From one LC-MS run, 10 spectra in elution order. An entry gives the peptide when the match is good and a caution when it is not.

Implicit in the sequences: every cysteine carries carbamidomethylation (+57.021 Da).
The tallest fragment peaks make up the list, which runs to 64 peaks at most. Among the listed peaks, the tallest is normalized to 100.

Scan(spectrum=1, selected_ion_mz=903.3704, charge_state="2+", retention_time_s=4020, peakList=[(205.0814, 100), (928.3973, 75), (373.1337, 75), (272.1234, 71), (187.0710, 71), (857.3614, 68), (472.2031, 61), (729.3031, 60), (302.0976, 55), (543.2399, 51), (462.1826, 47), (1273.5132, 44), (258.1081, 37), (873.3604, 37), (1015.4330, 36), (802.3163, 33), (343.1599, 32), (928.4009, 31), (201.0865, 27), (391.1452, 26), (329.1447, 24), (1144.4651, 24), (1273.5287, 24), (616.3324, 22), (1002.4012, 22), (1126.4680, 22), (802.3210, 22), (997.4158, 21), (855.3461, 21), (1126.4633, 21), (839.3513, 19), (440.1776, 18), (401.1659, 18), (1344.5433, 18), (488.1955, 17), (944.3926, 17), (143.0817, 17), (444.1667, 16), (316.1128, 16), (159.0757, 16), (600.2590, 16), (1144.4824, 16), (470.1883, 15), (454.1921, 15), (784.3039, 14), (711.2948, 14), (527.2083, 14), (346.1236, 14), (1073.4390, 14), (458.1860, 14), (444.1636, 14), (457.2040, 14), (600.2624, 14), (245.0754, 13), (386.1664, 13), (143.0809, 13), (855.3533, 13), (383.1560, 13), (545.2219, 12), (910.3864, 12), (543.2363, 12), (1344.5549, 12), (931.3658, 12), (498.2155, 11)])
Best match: AAEAEAGEQASEEAAGEDA 99%
Cleavages seen: 15 of 18 | From protein: Small ribosomal subunit protein bS16 (rpsP, A0A0V8RT12)
Fragment ions: 143.0809 = AA internal, 143.0817 = b2, 159.0757 = AS internal, 187.0710 = y2-H2O, 201.0865 = AE internal, 205.0814 = y2, 245.0754 = ED internal, 258.1081 = EQ internal, 272.1234 = b3, 302.0976 = GED internal, 316.1128 = y3-H2O, 329.1447 = EQA internal, 343.1599 = b4, 346.1236 = SEE internal, 373.1337 = y4-H2O, 386.1664 = AGEQ internal, 391.1452 = y4, 401.1659 = AEAE internal, 454.1921 = b5-H2O, 462.1826 = y5, 472.2031 = b5, 543.2399 = b6, 600.2624 = b7, 711.2948 = b8-H2O, 729.3031 = b8, 839.3513 = b9-H2O, 857.3614 = b9, 910.3864 = b10-H2O, 928.4009 = b10, 931.3658 = y10-H2O, 997.4158 = b11-H2O, 1015.4330 = b11, 1126.4633 = b12-H2O, 1144.4824 = b12, 1273.5132 = b13, 1344.5549 = b14

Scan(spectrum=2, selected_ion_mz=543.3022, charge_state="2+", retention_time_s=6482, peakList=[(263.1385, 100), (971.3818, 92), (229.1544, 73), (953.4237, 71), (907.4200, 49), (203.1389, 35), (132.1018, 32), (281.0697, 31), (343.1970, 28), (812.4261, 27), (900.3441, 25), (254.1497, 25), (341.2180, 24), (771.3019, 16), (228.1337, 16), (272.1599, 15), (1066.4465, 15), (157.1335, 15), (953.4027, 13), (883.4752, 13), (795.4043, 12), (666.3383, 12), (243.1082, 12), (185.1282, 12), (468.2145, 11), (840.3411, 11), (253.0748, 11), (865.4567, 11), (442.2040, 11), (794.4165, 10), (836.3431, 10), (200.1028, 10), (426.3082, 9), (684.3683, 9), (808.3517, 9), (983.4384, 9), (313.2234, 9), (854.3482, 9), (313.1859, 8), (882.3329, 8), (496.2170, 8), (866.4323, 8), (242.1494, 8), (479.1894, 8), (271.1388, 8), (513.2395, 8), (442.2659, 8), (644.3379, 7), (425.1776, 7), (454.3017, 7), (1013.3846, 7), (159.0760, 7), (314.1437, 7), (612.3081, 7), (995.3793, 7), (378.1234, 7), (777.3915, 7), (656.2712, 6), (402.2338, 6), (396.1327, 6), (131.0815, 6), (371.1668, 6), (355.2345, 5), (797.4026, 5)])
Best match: ASLAVNQAGAAL 99%
Cleavages seen: 8 of 11
Fragment ions: 131.0815 = a2, 132.1018 = y1, 159.0760 = b2, 185.1282 = y2-H2O, 200.1028 = AGA internal, 203.1389 = y2, 254.1497 = b3-H2O, 271.1388 = AGAA internal, 272.1599 = b3, 313.1859 = y4-H2O, 314.1437 = NQA internal, 343.1970 = b4, 371.1668 = NQAG internal, 402.2338 = y5, 442.2659 = b5, 644.3379 = y7, 684.3683 = b7, 794.4165 = b9-H2O, 795.4043 = b9-NH3, 812.4261 = b9, 865.4567 = b10-H2O, 866.4323 = b10-NH3

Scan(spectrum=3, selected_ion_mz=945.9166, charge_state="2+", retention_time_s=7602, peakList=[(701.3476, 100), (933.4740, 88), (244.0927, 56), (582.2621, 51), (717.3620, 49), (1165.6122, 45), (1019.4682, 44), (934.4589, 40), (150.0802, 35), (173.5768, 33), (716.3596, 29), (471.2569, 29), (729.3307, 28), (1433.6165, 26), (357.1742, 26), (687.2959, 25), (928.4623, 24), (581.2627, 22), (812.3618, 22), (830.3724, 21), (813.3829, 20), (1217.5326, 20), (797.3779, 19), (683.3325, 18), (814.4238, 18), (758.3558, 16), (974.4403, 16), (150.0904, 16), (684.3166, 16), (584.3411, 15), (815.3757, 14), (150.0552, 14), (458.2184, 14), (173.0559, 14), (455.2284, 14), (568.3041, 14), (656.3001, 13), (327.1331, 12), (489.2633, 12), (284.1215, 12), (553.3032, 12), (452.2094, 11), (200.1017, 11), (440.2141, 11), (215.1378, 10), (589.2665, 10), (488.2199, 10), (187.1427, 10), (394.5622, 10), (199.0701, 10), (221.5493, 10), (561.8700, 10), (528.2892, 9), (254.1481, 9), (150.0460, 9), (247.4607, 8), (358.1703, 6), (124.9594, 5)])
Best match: DGALTDTDQTGDPDNKLD 90%
Cleavages seen: 8 of 17
Fragment ions: 173.0559 = b2, 244.0927 = b3, 357.1742 = b4, 358.1703 = DNK internal, 440.2141 = b5-H2O, 455.2284 = PDNK internal, 458.2184 = b5, 471.2569 = y4-H2O, 489.2633 = y4, 656.3001 = b7-H2O, 683.3325 = y6-H2O, 684.3166 = y6-NH3, 701.3476 = y6, 815.3757 = y15-H2O 2+, 974.4403 = y9, 1217.5326 = y11, 1433.6165 = y13

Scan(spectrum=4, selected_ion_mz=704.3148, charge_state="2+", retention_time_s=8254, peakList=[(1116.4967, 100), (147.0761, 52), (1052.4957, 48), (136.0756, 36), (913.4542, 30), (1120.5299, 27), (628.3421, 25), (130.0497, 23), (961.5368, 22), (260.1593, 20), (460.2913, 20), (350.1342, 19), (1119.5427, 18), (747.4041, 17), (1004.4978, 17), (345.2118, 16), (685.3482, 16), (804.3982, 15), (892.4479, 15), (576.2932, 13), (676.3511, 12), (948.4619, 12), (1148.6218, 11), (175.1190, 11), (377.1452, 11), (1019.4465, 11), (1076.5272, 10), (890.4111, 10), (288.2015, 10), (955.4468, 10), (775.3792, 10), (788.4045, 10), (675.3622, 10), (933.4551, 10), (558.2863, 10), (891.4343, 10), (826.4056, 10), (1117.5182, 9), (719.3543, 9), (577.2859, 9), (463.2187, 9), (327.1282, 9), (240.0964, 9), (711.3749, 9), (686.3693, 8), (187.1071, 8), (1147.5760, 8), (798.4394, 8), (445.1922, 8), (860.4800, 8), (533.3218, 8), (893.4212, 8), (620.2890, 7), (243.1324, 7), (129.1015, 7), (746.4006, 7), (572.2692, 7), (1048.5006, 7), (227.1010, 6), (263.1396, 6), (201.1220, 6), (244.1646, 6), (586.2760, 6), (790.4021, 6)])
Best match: GAYPEDM(+15.99)PLENR 99%
Cleavages seen: 6 of 11 | From protein: Protein translocase subunit SecA (secA, A0A2X0UG52)
Fragment ions: 136.0756 = Y immonium, 175.1190 = y1, 628.3421 = y5, 711.3749 = y6-CH4SO, 775.3792 = y6, 826.4056 = y7-CH4SO, 890.4111 = y7, 955.4468 = y8-CH4SO, 1019.4465 = y8, 1052.4957 = y9-CH4SO, 1116.4967 = y9

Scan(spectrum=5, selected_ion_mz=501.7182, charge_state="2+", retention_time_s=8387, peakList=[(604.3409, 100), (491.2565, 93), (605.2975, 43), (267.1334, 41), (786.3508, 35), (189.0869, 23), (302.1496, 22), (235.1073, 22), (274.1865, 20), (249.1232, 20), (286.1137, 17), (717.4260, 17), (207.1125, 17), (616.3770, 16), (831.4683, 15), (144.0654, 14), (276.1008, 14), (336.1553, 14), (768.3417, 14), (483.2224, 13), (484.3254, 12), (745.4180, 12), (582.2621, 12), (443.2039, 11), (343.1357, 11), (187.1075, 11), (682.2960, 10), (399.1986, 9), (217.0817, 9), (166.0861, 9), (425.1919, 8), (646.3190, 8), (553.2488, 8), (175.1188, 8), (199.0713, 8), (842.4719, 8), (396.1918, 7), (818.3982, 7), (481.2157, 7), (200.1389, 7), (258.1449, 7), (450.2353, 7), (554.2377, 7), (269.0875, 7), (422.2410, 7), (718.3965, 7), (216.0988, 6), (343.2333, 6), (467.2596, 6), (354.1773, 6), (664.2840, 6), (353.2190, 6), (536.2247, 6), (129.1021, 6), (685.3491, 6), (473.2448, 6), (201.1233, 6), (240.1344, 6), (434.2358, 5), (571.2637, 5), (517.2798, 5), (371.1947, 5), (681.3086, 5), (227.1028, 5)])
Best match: DTSQQHTW 55%
Fragment ions: 189.0869 = a2, 199.0713 = b2-H2O, 217.0817 = b2, 425.1919 = y3-H2O, 443.2039 = y3, 553.2488 = y4-H2O, 554.2377 = y4-NH3, 571.2637 = y4, 681.3086 = y5-H2O, 682.2960 = y5-NH3, 768.3417 = y6-H2O, 786.3508 = y6

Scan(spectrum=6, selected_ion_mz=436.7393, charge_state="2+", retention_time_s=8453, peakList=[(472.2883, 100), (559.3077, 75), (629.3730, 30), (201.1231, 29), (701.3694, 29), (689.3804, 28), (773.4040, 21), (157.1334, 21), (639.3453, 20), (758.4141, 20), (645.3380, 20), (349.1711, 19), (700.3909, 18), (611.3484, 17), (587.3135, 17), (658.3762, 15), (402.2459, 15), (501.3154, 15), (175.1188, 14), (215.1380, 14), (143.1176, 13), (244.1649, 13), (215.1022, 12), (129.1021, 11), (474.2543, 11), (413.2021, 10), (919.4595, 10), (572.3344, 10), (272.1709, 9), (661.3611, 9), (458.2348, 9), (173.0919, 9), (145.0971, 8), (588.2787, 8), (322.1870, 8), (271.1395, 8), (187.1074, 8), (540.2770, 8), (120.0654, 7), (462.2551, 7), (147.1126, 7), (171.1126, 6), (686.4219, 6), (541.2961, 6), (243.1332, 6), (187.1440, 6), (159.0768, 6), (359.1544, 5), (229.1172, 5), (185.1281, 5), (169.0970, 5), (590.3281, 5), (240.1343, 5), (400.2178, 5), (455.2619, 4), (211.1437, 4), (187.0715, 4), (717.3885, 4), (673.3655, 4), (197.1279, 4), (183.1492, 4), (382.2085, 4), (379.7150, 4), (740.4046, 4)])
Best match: VDVPLSDK 99%
Cleavages seen: 6 of 7 | From protein: 2,3-bisphosphoglycerate-dependent phosphoglycerate mutase (gpmA, A0A6N2RGM7)
Fragment ions: 129.1021 = y1-H2O, 147.1126 = y1, 187.1074 = a2, 215.1022 = b2, 349.1711 = y3, 413.2021 = PLSD internal, 462.2551 = y4, 541.2961 = y5-H2O, 559.3077 = y5, 658.3762 = y6, 773.4040 = y7

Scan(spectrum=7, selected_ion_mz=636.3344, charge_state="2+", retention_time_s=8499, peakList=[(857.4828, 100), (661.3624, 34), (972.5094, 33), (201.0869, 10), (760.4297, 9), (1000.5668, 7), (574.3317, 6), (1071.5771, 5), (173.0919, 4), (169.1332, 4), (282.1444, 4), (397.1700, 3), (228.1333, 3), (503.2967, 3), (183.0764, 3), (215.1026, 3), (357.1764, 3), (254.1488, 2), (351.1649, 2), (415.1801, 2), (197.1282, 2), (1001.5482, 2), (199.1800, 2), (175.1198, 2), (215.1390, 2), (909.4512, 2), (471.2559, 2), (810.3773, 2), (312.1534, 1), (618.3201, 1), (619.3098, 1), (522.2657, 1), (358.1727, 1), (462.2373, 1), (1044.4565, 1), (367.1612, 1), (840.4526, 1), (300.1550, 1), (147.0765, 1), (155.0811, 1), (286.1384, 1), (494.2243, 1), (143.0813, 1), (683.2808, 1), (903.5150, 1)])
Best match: EAVDPVSATNIR 99%
Cleavages seen: 8 of 11
Fragment ions: 169.1332 = PV-CO internal, 173.0919 = a2, 175.1198 = y1, 183.0764 = b2-H2O, 197.1282 = PV internal, 201.0869 = b2, 215.1026 = VD internal, 228.1333 = NI internal, 282.1444 = b3-H2O, 286.1384 = AVD internal, 300.1550 = b3, 312.1534 = VDP internal, 397.1700 = b4-H2O, 415.1801 = b4, 494.2243 = b5-H2O, 503.2967 = y4, 574.3317 = y5, 661.3624 = y6, 760.4297 = y7, 840.4526 = y8-NH3, 857.4828 = y8, 972.5094 = y9, 1071.5771 = y10

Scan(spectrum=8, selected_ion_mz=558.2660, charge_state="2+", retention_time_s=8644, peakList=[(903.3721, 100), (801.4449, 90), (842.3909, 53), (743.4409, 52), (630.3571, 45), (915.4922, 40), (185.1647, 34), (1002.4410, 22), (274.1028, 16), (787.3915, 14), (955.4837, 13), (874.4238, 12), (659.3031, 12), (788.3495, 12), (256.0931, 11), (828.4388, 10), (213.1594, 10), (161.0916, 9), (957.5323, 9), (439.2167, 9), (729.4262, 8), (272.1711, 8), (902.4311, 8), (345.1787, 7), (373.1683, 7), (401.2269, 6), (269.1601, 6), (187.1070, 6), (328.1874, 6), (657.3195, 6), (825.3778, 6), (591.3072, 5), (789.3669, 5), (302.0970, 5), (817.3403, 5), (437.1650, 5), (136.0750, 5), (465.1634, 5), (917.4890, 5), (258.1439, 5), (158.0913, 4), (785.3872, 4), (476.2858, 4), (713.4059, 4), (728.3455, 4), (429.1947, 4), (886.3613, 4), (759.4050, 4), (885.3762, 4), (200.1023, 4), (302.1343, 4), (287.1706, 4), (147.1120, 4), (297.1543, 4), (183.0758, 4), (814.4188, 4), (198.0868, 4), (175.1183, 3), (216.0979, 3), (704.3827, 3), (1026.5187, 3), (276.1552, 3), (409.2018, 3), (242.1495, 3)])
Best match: LVDEGYYEK 99%
Cleavages seen: 7 of 8
Fragment ions: 136.0750 = Y immonium, 147.1120 = y1, 185.1647 = a2, 213.1594 = b2, 258.1439 = y2-H2O, 276.1552 = y2, 302.0970 = DEG internal, 328.1874 = b3, 439.2167 = y3, 465.1634 = DEGY internal, 659.3031 = y5, 788.3495 = y6, 903.3721 = y7, 1002.4410 = y8

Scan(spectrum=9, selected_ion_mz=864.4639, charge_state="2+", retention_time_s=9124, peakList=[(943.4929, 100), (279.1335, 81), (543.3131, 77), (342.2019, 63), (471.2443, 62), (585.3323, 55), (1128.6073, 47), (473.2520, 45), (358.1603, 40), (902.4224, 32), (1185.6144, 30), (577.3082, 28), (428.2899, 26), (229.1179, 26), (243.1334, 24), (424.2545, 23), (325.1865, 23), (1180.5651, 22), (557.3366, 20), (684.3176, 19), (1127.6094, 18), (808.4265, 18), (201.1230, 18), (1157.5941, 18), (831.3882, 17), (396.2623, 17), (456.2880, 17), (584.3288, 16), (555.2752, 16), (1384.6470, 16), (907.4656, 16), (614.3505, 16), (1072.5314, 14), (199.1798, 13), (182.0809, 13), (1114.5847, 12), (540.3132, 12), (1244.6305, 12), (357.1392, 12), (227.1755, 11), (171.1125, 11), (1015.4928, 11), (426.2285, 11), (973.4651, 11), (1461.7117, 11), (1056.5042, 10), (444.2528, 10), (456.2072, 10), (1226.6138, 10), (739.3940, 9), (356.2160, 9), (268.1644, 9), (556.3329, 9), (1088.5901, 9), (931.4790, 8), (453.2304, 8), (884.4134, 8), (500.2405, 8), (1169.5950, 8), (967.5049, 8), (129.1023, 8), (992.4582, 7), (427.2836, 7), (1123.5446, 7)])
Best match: AVLPGSDVVEFAPGLGVT 85%
Cleavages seen: 6 of 17
Fragment ions: 171.1125 = b2, 201.1230 = y2-H2O, 543.3131 = y6, 614.3505 = y7, 739.3940 = b8, 967.5049 = b10, 1088.5901 = y11, 1114.5847 = b11, 1185.6144 = b12

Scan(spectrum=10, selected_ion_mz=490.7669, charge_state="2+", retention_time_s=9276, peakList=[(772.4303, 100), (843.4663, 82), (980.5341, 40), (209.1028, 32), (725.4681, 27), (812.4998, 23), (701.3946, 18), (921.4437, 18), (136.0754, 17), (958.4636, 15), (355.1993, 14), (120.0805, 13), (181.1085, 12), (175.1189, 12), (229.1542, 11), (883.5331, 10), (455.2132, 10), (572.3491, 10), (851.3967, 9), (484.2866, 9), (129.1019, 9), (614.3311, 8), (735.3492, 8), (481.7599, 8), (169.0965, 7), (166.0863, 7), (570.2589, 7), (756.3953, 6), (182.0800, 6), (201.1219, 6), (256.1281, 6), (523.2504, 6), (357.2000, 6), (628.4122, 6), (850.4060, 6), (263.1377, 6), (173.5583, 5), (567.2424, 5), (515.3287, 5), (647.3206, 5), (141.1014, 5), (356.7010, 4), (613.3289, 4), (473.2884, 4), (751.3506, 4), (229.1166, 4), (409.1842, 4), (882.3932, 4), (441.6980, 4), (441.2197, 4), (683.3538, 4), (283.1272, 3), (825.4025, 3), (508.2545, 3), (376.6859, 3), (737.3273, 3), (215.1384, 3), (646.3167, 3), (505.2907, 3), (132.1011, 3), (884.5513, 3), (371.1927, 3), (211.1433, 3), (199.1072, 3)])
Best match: HAAEVVAQR 99%
Cleavages seen: 6 of 8
Fragment ions: 175.1189 = y1, 181.1085 = a2, 201.1219 = EV-CO internal, 209.1028 = b2, 229.1166 = EV internal, 371.1927 = AAEV internal, 409.1842 = b4, 473.2884 = y4, 481.7599 = precursor-H2O 2+, 508.2545 = b5, 572.3491 = y5, 701.3946 = y6, 772.4303 = y7, 843.4663 = y8

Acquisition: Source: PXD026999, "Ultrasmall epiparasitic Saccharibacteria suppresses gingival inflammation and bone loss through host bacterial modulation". Sampled organism(s): Schaalia odontolytica. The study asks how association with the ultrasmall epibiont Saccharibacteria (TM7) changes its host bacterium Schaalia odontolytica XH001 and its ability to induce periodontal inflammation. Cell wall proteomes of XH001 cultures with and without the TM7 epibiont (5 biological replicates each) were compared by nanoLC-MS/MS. Sample details: material: cell wall; medium: brain heart infusion (BHI) broth; time: 24 h growth; extract: mutanolysin-released cell wall proteins. The peptides result from digestion with trypsin. MS instrument: Orbitrap Fusion.